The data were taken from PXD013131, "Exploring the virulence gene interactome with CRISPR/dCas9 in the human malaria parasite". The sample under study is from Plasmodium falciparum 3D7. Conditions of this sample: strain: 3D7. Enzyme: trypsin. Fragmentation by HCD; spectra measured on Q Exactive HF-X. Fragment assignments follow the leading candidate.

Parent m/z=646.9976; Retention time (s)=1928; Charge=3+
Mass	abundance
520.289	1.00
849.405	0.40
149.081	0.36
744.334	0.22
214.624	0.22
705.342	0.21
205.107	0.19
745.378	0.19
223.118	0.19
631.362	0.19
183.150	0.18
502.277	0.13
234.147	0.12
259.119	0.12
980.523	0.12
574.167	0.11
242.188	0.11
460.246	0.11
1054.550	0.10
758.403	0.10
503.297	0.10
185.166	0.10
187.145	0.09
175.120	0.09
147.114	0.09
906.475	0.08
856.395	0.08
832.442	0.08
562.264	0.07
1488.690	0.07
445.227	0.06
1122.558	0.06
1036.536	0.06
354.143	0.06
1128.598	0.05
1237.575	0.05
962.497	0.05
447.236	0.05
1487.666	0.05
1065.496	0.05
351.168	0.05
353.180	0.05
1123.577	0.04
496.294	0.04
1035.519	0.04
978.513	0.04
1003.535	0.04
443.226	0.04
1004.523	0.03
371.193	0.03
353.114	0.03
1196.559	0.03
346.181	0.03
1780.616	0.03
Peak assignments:
| m/z | ion |
|---|---|
| 175.120 | y1 +R |
| 503.297 | y4 +QSL |
| 705.342 | y6 +SD |
| 353.180 | y6 2+ |
| 1035.519 | y9 +SDK |
| 1122.558 | y10 +S |
| 1237.575 | y11 +D |
| 1487.666 | y13 +SY |
| 744.334 | y13 2+ |
| 849.405 | y15 2+ +PL |
| 242.188 | b2 +IK |
Rank 1: IKPLSYDSSDKSDQSLR
Confidence: firm, 99%
Mods: none
Elemental formula: C82H135N23O31
Cleavages seen: 8 of 16
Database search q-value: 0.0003
Order taken from the database: I1-K2, P3-L4, S5-Y6, S9-K11, S12-D13, Q14-L16